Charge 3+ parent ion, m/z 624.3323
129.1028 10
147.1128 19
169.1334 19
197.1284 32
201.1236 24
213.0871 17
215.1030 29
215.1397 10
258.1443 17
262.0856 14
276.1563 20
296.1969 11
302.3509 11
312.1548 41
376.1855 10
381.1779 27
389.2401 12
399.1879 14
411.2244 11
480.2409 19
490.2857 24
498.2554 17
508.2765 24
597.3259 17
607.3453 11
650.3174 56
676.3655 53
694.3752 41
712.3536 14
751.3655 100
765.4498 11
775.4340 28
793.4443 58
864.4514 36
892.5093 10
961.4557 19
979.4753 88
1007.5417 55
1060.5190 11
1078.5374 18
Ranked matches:
  VPVPDVSVVDLTC[+57.0215]TLEK, near certain
Modifications: carbamidomethylation on C13
Molecular formula: C82H139N19O28S
Calculated mass: 1869.9758 Da
Precursor error: -0.4 ppm
From protein: Glyceraldehyde-3-phosphate dehydrogenase (QR46_3453, A0A132NR14)
Taxon: Giardia duodenalis
Ion assignments: {"y1-18": 129.1028, "y1": 147.1128, "a2": 169.1334, "b2": 197.1284, "int PD": 213.0871, "int DV": 215.1030, "int LT": 215.1397, "y2-18": 258.1443, "int TC[+57.0215]": 262.0856, "y2": 276.1563, "b3": 296.1969, "int VPD": 312.1548, "y6^2+": 376.1855, "y3": 389.2401, "int PDVS": 399.1879, "int VPDV": 411.2244, "y4": 490.2857, "int PDVSV": 498.2554, "b5": 508.2765, "int PDVSVV": 597.3259, "b6": 607.3453, "y5": 650.3174, "b7-18": 676.3655, "b7": 694.3752, "y6": 751.3655, "a8": 765.4498, "b8-18": 775.4340, "b8": 793.4443, "y7": 864.4514, "b9": 892.5093, "y8": 979.4753, "b10": 1007.5417, "y9": 1078.5374}

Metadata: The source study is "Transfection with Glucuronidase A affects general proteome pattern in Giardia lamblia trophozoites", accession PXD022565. Sample organism: Giardia duodenalis assemblage B. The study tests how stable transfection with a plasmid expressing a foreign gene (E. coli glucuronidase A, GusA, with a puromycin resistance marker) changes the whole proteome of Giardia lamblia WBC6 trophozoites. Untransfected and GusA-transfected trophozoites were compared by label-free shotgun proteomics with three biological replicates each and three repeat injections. Recorded for this sample: strain: WBC6; material: trophozoites; genotype: wild type (untransfected); medium: modified TYI-S-33. Digested with trypsin. Spectra were recorded on Q Exactive HF using HCD fragmentation.